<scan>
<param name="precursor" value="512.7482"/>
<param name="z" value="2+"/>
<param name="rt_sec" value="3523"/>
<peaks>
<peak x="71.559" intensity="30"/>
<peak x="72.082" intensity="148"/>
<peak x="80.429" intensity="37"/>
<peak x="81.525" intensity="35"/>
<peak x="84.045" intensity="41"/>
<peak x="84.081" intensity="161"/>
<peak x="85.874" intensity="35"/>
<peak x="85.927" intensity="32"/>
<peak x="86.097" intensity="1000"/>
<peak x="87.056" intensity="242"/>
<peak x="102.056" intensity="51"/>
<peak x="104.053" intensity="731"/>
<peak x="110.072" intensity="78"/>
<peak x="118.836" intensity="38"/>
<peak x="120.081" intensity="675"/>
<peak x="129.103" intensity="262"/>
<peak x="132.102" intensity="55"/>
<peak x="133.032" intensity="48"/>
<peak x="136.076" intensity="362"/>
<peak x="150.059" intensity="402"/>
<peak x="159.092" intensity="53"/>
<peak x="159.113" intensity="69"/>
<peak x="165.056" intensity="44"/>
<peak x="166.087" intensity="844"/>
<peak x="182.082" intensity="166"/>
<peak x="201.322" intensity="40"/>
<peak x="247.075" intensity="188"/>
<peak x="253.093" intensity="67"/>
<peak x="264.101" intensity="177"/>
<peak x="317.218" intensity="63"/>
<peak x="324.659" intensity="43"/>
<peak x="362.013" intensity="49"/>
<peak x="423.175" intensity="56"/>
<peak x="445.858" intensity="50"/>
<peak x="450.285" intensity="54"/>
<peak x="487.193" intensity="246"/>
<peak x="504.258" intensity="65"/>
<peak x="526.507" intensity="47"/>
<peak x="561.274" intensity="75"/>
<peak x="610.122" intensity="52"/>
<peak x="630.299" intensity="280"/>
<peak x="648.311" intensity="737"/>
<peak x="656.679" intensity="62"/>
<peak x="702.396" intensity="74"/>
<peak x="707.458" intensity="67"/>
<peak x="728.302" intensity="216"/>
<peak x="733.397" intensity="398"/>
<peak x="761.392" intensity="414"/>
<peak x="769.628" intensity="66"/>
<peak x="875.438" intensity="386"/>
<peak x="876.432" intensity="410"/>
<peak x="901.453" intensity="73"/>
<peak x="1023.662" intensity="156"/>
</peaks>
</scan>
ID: ARFEGSLNM
Probability: 0.99
Runners-up: nothing close
Modified residues: none | Formula: C43H69N13O14S | Calculated mass: 1023.4808 Da | Mass error: +1.1 ppm | Share of listed intensity explained: 58%
Peak annotations:
84.045 → imm E-18
86.097 → imm L/I
87.056 → imm N
102.056 → imm E
104.053 → imm M
120.081 → imm F
150.059 → y1
247.075 → y2-17
264.101 → y2
324.659 → b6^2
504.258 → b4
561.274 → b5
630.299 → b6-18
648.311 → b6
733.397 → a7
761.392 → b7
875.438 → b8

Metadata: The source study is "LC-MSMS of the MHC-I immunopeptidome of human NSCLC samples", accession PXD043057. The sample was prepared from Homo sapiens. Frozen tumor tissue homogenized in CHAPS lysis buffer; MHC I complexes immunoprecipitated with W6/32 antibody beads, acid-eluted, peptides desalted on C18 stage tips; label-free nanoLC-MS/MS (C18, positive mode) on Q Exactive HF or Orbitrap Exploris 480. Sample details: material: lung tumor tissue; clinical group: non-small cell lung carcinoma; extract: MHC class I immunoprecipitation (W6/32), eluted peptides. Take into account that no protease digestion was applied to these peptides.